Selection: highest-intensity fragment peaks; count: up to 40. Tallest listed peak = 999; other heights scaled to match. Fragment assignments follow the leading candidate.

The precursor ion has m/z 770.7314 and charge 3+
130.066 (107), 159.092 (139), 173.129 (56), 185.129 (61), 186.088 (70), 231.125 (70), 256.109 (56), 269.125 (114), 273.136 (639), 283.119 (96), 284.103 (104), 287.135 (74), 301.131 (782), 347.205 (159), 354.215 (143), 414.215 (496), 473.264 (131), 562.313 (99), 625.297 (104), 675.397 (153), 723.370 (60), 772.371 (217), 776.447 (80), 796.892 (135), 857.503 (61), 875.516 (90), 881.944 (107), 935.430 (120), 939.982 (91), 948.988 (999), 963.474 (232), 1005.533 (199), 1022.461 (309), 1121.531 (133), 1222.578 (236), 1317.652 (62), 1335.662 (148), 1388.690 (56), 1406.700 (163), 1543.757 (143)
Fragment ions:
347.205  y3
625.297  y5
772.371  y6
935.430  y7
1022.461  y8
1121.531  y9
1222.578  y10
1335.662  y11
1406.700  y12
1543.757  y13
948.988  y17^2+
1005.533  y18^2+
301.131  b2
414.215  b3
1317.652  y11-H2O
1388.690  y12-H2O
939.982  y17-H2O^2+
283.119  b2-H2O
284.103  b2-NH3
273.136  a2
185.129  int(AL)
354.215  int(PAGK)
562.313  int(PAGKHA)
159.092  immonium W
Candidate: NWIPAGKHALTVSYFYDATR (secure)
Modified residues: none; Chemical formula: C108H156N28O29; Calculated mass: 2309.1593 Da; Error: +5.7 ppm; Protein match: Homer protein homolog 3 (HOMER3, Q9NSC5); Position in protein: 26-45; Neutral mass: 2309.172 Da

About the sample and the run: Species: Homo sapiens. Protein cleavage by trypsin. Fragmentation was carried out by HCD.